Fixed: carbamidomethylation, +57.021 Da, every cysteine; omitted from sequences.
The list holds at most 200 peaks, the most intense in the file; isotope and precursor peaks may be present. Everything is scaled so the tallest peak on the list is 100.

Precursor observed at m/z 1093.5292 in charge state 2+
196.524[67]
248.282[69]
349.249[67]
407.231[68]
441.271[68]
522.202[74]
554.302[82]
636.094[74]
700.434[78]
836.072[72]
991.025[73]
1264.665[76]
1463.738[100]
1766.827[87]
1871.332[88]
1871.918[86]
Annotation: 407.23 = y(3) +LM[Oxidation]K, 554.30 = y(4) +F, 1264.67 = y(11), 1463.74 = y(13) +AQ
Likeliest peptide: SMFEEVAQEVQGSPIFLM[Oxidation]K
ID confidence: weak

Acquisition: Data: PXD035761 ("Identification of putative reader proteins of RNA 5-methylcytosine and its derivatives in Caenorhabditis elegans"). Sample species: Caenorhabditis elegans. Experimental condition: material: whole worm lysate, RNA bait pulldown; time: gravid adult; medium: NGM plates with E. coli HB101. The proteins had been digested by trypsin. The mass spectrometer used for acquisition was Q Exactive. Charge deconvolution was applied to those fragments whose charge was readable.